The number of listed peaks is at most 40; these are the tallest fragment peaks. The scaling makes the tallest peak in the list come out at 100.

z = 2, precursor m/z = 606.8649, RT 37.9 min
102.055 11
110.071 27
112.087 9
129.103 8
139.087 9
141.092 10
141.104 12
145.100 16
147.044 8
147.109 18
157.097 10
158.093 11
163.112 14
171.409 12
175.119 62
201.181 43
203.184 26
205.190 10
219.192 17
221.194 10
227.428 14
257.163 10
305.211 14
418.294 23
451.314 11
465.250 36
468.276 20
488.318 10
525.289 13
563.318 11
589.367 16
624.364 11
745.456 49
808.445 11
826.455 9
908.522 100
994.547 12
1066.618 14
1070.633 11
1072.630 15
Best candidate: (itraq8)-YGVTTLVR (more likely than not) / (itraq8)-YGVTTIVR (less likely)
Mass alone cannot separate the I and L versions.
Neutral mass: 1211.715 Da
Peak identities, assuming the first: 175.12 -> y1; 488.32 -> y4; 589.37 -> y5; 745.46 -> y7; 468.28 -> b1; 525.29 -> b2; 624.36 -> b3; 826.46 -> b5; 158.09 -> y1-NH3; 257.16 -> y2-NH3; 808.45 -> b5-H2O; 112.09 -> immonium R-NH3; 305.21 -> intact tag

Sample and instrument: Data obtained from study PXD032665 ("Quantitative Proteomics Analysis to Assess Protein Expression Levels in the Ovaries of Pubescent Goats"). Organism: Capra hircus. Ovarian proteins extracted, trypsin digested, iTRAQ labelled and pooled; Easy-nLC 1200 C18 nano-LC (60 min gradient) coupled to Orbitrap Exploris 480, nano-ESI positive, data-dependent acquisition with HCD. Experimental condition: strain: Anhui white goat; material: ovary; itraq mix: prepubertal and pubertal ovaries. Protein cleavage by trypsin.